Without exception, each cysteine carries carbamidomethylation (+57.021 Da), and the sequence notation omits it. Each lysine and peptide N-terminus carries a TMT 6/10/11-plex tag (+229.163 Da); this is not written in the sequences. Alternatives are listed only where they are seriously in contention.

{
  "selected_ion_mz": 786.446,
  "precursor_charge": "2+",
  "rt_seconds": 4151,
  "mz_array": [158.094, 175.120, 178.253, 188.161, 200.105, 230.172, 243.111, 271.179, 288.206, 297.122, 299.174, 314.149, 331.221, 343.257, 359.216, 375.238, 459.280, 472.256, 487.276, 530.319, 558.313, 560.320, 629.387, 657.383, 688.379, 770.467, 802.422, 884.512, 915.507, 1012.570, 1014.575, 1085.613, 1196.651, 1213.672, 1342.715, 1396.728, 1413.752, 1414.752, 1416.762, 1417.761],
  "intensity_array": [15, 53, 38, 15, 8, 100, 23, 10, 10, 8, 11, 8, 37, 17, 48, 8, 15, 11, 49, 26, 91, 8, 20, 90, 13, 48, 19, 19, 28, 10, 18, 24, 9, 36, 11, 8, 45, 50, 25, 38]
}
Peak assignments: [(175.12, "y1"), (288.21, "y2"), (375.24, "y3"), (560.32, "y5"), (688.38, "y6"), (802.42, "y7"), (915.51, "y8"), (1014.58, "y9"), (1085.61, "y10"), (1213.67, "y11"), (359.22, "b1"), (487.28, "b2"), (558.31, "b3"), (657.38, "b4"), (770.47, "b5"), (884.51, "b6"), (1012.57, "b7"), (158.09, "y1-NH3"), (271.18, "y2-NH3"), (472.26, "y4-NH3"), (1196.65, "y11-NH3"), (331.22, "a1"), (459.28, "a2"), (530.32, "a3"), (629.39, "a4"), (200.11, "internal QA"), (243.11, "internal NQ"), (299.17, "internal QAV"), (314.15, "internal NQA"), (230.17, "intact tag")]
Sequence: EQAVINQANSLR
Match confidence: almost certain
Mods: only the fixed ones | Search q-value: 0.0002 | Protein: Rubrerythrin (Dhaf_2304, B8FTA1) | Organism: Desulfitobacterium hafniense | Measured neutral mass: 1570.877 Da

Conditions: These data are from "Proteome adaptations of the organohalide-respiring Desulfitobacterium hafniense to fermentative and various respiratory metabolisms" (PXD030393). Species of origin: Desulfitobacterium hafniense DCB-2. Conditions of this sample: strain: DCB-2; material: cells; extract: OFF-Gel peptide fraction; fraction: 07. The peptides come from proteins digested with trypsin. The instrument was Orbitrap Fusion Lumos, and the fragmentation method was HCD.